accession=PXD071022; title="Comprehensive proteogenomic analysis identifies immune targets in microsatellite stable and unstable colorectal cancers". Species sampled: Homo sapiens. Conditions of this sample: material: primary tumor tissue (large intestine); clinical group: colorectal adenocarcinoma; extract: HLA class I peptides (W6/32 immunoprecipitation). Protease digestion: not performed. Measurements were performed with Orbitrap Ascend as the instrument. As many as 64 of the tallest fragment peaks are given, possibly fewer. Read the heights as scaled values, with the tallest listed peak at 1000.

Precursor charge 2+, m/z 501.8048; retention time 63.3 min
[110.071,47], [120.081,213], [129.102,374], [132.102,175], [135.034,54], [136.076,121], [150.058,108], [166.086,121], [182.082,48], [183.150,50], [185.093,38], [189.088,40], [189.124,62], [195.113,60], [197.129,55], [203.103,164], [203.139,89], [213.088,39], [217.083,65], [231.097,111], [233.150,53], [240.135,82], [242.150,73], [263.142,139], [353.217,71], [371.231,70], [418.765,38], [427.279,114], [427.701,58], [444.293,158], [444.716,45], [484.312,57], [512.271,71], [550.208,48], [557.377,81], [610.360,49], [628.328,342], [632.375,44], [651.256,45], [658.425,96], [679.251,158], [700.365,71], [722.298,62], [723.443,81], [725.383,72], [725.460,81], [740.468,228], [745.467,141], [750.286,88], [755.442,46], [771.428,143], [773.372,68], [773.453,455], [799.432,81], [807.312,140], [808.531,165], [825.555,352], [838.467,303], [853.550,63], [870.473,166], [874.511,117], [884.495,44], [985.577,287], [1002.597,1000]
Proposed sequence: KELKIQIM - very strong
Modified residues: none; Chemical formula: C45H83N11O12S; Calculated mass: 1001.5943 Da; Precursor error: +0.7 ppm; Bonds covered: 5 of 7; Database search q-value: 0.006; Protein: Ubiquitin carboxyl-terminal hydrolase 48 (USP48, Q86UV5); Position in protein: 956-963; Taxon: Homo sapiens; Precursor neutral mass: 1001.595 Da; Order taken from the database: K4-Q6
Assigned peaks:
* 1002.60 = parent+
* 825.56 = a7+
* 740.47 = b6+
* 745.47 = y6+
* 263.14 = y2+
* 874.51 = y7+
* 427.28 = b7++
* 150.06 = y1+
* 240.14 = b2-H2O+
* 723.44 = b6-NH3+
* 353.22 = b3-H2O+
* 371.23 = b3+
* 853.55 = b7+
* 632.38 = y5+
* 418.77 = b7-NH3++